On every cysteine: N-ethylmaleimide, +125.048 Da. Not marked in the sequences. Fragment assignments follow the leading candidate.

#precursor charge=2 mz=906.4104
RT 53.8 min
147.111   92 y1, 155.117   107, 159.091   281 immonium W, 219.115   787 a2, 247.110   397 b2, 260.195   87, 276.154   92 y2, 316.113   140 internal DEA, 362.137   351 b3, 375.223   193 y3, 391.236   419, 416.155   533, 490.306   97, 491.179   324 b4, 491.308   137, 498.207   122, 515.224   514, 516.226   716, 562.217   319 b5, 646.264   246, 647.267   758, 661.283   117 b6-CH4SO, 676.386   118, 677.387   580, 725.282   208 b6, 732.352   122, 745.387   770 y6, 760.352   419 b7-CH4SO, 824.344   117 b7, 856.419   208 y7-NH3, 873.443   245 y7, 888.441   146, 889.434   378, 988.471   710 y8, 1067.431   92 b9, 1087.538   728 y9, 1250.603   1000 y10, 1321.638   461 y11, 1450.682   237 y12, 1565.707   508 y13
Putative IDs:
#1 M[Oxidation]VDEAYVDQPSWVEK, probability 0.99
PTMs: oxidation on M1 | Elemental formula: C80H118N18O28S | Calculated monoisotopic mass: 1810.8084 Da | Mass error: -1.2 ppm | Intensity explained: 63% | Cleavages seen: 11 of 14 | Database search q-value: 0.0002 | Observed mass: 1810.806 Da | Order not shown by the fragments: M1-V2, P10-W12

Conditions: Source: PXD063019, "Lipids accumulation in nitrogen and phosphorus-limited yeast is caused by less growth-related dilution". The study covers Yarrowia lipolytica and Rhodotorula toruloides. Digestion of the proteins employed trypsin. The data were collected using HCD fragmentation.